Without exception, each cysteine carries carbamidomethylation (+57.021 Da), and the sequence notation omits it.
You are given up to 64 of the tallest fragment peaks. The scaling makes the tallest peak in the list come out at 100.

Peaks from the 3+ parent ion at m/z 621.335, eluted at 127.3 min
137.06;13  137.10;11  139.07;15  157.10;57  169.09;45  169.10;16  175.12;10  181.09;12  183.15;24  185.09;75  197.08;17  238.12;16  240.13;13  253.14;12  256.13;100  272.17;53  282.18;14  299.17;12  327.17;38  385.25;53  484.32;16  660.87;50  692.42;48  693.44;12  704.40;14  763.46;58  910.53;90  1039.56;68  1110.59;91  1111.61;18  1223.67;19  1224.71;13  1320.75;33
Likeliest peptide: SPAAAGSPLAEFAAHVLPR
Confidence: very high, 99%
Also possible: -
Elemental formula: C84H132N24O24 | Calculated mass: 1860.9846 Da | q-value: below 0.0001 | Order taken from the database: S1-P2, A5-G6, A14-H15
Marked peaks: a2 (157.10) | int(PA) (169.10) | y1 (175.12) | b2 (185.09) | b3-H2O (238.12) | int(PAA) (240.13) | b3 (256.13) | y2 (272.17) | int(PLA) (282.18) | a4 (299.17) | b4 (327.17) | y3 (385.25) | y4 (484.32) | y12^2+ (660.87) | y6 (692.42) | y13^2+ (704.40) | y7 (763.46) | y8 (910.53) | y9 (1039.56) | y10 (1110.59) | y11 (1223.67) | y12 (1320.75)

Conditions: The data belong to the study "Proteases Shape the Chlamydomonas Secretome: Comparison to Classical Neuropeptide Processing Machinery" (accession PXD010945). Sample from Chlamydomonas reinhardtii. Sample conditions: material: soluble secretome of mating gametes; extract: SDS-PAGE gel slice, tryptic digest. Proteins were subjected to digestion with trypsin. The instrument was Orbitrap Fusion.